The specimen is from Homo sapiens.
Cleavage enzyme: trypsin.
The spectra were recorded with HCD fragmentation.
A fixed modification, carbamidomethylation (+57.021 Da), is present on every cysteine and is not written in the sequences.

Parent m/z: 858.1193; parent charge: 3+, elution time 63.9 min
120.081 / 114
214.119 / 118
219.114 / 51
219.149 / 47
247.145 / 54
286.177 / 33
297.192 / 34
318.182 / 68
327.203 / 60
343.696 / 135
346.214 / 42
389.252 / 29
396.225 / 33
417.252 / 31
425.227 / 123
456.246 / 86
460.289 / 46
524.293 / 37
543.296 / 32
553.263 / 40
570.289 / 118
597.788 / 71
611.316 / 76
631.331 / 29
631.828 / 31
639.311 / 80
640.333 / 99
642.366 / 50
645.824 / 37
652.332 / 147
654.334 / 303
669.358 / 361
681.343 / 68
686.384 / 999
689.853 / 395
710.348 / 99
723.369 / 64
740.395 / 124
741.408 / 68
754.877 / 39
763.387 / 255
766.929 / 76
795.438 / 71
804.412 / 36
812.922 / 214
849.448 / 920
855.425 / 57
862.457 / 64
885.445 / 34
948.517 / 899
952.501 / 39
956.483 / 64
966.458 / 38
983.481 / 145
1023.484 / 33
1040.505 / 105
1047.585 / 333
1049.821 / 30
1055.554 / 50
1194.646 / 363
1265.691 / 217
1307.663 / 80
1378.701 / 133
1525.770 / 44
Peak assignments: 389.252 is y3 +LTR, 460.289 is y4 +A, 686.384 is y6 +PE, 343.696 is y6^2, 849.448 is y7 +Y, 425.227 is y7^2, 948.517 is y8 +V, 1047.585 is y9 +V, 524.293 is y9^2, 1194.646 is y10 +F, 1265.691 is y11 +A, 766.929 is y14^2 +PGI, 795.438 is y15^2 +G, 952.501 is y18^2 +ADQ, 214.119 is b2 +VN, 327.203 is b3 +I, 456.246 is b4 +E, 570.289 is b5 +N, 669.358 is b6 +V, 740.395 is b7 +A, 855.425 is b8 +D, 983.481 is b9 +Q, 1040.505 is b10 +G, 1307.663 is b13 +PGI, 1378.701 is b14 +A, 1525.770 is b15 +F, 553.263 is b5-NH3, 652.332 is b6-NH3, 723.369 is b7-NH3, 966.458 is b9-NH3, 1023.484 is b10-NH3, 219.114 is int. AF, 219.149 is int. FV-CO, 247.145 is int. FV, 286.177 is int. ALT, 318.182 is int. AFV, 346.214 is int. FVV, 417.252 is int. AFVV, 120.081 is F immonium
Best match: VNIENVADQGPGIAFVVYPEALTR
ID confidence: firm, 99%
Competing matches: n/a
PTMs: none; Elemental formula: C116H182N30O36; Share of listed intensity explained: 74%; Cleavages seen: 17 of 23; Organism: Homo sapiens; Observed mass: 2571.336 Da